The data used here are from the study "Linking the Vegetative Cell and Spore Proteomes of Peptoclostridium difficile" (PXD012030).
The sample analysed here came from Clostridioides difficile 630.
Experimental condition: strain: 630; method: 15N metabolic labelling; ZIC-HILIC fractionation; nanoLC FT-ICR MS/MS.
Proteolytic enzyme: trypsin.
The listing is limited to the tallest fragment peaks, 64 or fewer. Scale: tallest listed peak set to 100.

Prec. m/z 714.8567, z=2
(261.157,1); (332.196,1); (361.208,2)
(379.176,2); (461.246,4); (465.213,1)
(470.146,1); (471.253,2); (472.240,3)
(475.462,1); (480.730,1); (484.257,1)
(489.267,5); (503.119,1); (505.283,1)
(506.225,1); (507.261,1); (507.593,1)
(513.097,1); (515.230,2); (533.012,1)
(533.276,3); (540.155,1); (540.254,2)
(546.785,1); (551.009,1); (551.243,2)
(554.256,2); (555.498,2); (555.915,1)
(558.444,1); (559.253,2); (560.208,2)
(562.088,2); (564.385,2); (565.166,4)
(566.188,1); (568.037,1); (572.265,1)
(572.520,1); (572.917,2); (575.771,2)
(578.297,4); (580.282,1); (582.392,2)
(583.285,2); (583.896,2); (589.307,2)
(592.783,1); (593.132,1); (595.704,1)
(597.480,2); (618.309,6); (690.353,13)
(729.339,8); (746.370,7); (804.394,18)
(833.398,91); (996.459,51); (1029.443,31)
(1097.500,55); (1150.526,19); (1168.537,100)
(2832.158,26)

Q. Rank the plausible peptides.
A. IFATYSQEQVDK
ID confidence: 99%

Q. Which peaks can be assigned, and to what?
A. b2 = 261.157, b3 = 332.196, y3 = 361.208, y4-H2O = 471.253, y4-NH3 = 472.240, y4 = 489.267, y9-H2O++ = 540.254, y10-H2O++ = 575.771, b5-H2O = 578.297, y5 = 618.309, y6-NH3 = 729.339, y6 = 746.370, y7 = 833.398, y8 = 996.459, y9 = 1097.500, b10-NH3 = 1150.526, y10 = 1168.537

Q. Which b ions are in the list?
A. b2 and b3.

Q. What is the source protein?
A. Aldehyde-alcohol dehydrogenase (adhE1, Q184F6), residues 27 to 38.

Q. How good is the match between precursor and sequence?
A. The deviation from the calculated m/z of 714.8539 is +3.9 ppm.

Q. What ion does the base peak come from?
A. The peak at m/z 1168.537 is y10: the last 10 residues (ATYSQEQVDK), charge 1+.